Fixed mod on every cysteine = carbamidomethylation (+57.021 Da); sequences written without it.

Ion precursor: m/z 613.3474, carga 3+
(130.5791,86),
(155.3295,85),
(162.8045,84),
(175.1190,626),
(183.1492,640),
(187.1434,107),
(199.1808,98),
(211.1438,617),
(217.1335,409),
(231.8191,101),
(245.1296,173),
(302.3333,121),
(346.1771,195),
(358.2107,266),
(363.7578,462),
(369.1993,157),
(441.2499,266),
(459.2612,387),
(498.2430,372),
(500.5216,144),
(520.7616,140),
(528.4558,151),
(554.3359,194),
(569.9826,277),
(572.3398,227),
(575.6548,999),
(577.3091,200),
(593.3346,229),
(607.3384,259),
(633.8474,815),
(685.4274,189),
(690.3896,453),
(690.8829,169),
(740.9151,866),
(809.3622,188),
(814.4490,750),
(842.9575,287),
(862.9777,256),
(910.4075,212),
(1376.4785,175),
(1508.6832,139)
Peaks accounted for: -
Candidate: not identified
Neutral mass: 1837.020 Da

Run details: The sample derives from Arabidopsis thaliana. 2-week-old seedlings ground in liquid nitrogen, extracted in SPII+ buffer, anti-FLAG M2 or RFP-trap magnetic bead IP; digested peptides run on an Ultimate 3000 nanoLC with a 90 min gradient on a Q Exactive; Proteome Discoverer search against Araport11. Recorded for this sample: strain: Col-0; material: seedlings; time: 2 weeks old. Proteins were proteolysed with trypsin. Mass spectrometer Q Exactive, fragmentation HCD.